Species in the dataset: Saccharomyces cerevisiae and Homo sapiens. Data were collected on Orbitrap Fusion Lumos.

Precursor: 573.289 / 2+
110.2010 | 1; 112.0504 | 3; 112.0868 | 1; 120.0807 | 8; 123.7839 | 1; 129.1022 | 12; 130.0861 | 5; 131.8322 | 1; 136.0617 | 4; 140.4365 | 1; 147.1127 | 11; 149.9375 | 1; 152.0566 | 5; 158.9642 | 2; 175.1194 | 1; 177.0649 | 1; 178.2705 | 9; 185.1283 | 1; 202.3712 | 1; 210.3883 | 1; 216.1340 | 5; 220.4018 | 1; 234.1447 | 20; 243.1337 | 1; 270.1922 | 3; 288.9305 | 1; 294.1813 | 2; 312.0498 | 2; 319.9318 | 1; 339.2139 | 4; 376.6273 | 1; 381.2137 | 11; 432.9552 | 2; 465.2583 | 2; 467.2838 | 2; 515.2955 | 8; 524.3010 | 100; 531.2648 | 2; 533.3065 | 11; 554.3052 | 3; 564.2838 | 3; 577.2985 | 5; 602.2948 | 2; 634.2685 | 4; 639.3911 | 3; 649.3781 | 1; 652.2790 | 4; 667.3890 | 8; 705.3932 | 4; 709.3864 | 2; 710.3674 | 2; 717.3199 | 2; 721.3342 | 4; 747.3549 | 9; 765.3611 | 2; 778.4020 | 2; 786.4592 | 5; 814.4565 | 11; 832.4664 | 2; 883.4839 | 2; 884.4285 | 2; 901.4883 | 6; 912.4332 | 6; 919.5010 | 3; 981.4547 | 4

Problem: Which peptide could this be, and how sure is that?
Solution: RIS[+79.9663]NTLFSK
Est. probability: 0.99

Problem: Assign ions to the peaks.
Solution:
112.09 Imm-R-NH3
120.08 Imm-F
129.10 y(1)-H2O
130.09 y(1)-NH3
147.11 y(1)
216.13 y(2)-H2O
234.14 y(2)
270.19 b(2)
339.21 b(3)-H3PO4
381.21 y(3)
524.30 p-H3PO4++
554.31 b(5)-H3PO4
564.28 p-H2O++
634.27 b(5)-H2O
652.28 b(5)
667.39 b(6)-H3PO4
709.39 y(6)
747.35 b(6)-H2O
765.36 b(6)
778.40 y(7)-H3PO4
814.46 b(7)-H3PO4
884.43 a(7)
901.49 b(8)-H3PO4
912.43 b(7)
981.45 b(8)-H2O